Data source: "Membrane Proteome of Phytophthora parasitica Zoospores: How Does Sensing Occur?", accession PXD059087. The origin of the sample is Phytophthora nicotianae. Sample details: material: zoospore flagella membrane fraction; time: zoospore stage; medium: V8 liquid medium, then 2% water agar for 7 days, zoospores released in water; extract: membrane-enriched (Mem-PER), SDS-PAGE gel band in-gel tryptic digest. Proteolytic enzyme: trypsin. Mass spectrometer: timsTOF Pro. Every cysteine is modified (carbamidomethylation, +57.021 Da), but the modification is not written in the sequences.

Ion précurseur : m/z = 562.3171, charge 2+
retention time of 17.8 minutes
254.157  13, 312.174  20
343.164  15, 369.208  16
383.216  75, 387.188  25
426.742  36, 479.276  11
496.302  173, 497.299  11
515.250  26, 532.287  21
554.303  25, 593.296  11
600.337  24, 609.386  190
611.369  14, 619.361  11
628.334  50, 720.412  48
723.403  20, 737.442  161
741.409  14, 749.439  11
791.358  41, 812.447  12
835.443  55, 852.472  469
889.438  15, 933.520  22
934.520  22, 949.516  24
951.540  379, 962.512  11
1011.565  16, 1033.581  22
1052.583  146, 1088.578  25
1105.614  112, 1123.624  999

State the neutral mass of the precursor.
It is 1122.620 Da, since (m/z − 1.00728) × 2 gives that value.

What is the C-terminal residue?
Arginine, R.

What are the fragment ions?
312.17	y2
383.22	y3
496.30	y4
609.39	y5
737.44	y6
852.47	y7
426.74	y7^2
951.54	y8
1052.58	y9
387.19	b4
515.25	b5
628.33	b6
741.41	b7
812.45	b8
949.52	b9
479.28	y4-NH3
720.41	y6-NH3
835.44	y7-NH3
933.52	y8-H2O
934.52	y8-NH3
723.40	b7-H2O
600.34	a6
1123.62	p
343.16	internal-VDQ

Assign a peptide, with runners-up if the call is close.
ATVDQLLAHR 0.99